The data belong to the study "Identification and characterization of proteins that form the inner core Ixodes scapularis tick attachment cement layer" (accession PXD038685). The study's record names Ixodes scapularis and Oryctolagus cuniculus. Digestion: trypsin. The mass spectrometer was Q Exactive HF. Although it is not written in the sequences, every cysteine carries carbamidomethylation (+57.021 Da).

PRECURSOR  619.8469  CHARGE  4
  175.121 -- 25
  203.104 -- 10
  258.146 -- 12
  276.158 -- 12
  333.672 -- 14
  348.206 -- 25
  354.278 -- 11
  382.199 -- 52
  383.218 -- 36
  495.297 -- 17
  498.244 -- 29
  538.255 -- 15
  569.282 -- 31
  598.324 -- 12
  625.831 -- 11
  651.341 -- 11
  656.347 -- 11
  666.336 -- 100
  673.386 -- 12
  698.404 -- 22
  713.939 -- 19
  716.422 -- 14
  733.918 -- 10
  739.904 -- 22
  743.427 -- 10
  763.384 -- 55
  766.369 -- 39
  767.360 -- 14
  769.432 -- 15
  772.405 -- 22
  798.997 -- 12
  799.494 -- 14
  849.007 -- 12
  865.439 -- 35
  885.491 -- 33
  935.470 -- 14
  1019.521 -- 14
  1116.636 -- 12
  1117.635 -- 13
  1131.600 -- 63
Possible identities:
* KTPPAYGGLIPLHPVTAPPADAHR (0.99)
Modified residues: none; Monoisotopic mass: 2475.3387 Da; Bonds covered: 12 of 23; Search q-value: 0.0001; Precursor neutral mass: 2475.358 Da
Matched peaks:
mz,ion
175.121,y1
383.218,y3
498.244,y4
569.282,y5
666.336,y6
333.672,y6²⁺
763.384,y7
382.199,y7²⁺
935.470,y9
1131.600,y11
739.904,y14²⁺
495.297,b5
772.405,b8
885.491,b9
673.386,b13²⁺
625.831,y12-H2O²⁺
348.206,internal-PLH